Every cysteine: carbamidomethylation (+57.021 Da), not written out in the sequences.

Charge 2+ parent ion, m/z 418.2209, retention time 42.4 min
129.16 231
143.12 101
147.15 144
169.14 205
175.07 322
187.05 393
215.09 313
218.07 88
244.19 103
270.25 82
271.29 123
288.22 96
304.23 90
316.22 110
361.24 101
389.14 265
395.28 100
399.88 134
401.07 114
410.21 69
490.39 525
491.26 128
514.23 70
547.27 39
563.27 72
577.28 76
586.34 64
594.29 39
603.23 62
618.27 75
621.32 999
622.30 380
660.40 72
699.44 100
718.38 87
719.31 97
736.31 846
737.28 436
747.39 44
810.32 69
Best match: VDMTTLR
Match probability: 0.99
PTMs: none
Formula: C34H62N10O12S
Explained intensity: 67%
Backbone bonds with an ion: 6 of 6
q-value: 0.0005
Protein: Matrilin-1 (matn1, A5WWJ4)
Residues: 179-185
Taxon: Danio rerio
What each peak is: 175.07 (y1); 288.22 (y2); 389.14 (y3); 490.39 (y4); 621.32 (y5); 736.31 (y6); 215.09 (b2); 270.25 (y2-H2O); 603.23 (y5-H2O); 718.38 (y6-H2O); 719.31 (y6-NH3); 187.05 (a2); 491.26 (y4 13C); 622.30 (y5 13C); 737.28 (y6 13C)

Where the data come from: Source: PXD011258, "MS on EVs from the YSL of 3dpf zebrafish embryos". This one is from Danio rerio. The study characterises extracellular vesicles (exosomes) in zebrafish using CD63-pHluorin as a marker. EVs from cultured zebrafish fibroblasts were profiled first. Then EVs from dissociated 3 dpf embryos expressing CD63-pHluorin in the yolk syncytial layer were enriched by GFP-trap and compared with a background pull-down from non-expressing control embryos. Conditions of this sample: material: extracellular vesicles. Proteins were subjected to digestion with trypsin. Spectra were recorded on LTQ Orbitrap using HCD fragmentation. Fragment m/z values are accurate only to about 0.5.